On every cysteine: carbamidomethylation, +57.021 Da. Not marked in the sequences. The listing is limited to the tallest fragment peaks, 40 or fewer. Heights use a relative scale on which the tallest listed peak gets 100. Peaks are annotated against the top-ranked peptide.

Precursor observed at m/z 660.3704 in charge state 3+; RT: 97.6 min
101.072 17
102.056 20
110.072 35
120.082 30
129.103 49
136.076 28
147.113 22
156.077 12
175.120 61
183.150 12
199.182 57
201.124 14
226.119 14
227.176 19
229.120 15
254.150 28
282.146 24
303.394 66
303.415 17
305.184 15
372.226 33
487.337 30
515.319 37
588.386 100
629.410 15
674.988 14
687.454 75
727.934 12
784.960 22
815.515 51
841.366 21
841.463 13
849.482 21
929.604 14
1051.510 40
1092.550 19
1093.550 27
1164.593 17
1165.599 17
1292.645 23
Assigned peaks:
| m/z | ion |
|---|---|
| 175.120 | y1 +R |
| 487.337 | y4 +AIK |
| 588.386 | y5 +T |
| 687.454 | y6 +V |
| 815.515 | y7 +Q |
| 727.934 | y12++ |
| 784.960 | y13++ +N |
| 849.482 | y14++ +E |
| 282.146 | b3 +(pyro)-QAV |
| 841.366 | b7 |
| 1051.510 | b9 +PL |
| 1164.593 | b10 +L |
| 1292.645 | b11 +Q |
| 254.150 | a3 |
| 199.182 | int. LL-CO |
| 201.124 | int. VT |
| 227.176 | int. LL |
| 229.120 | int. VE |
| 101.072 | imm(Q) |
| 102.056 | imm(E) |
| 1165.599 | b10 13C |
First choice: (pyro)-QAVENCRPLLQVTAIKR
Estimated confidence: high, 99%
Could also be: -
Mods: cyclisation to pyroglutamate on the N-terminus
Molecular formula: C85H147N27O25S
Precursor error: +5.6 ppm
Protein's organism: Drosophila melanogaster

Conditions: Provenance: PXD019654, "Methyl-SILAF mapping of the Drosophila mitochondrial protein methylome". In terms of species, the sample is from Drosophila melanogaster. Cleavage enzyme: trypsin. The peptide ions were fragmented by HCD.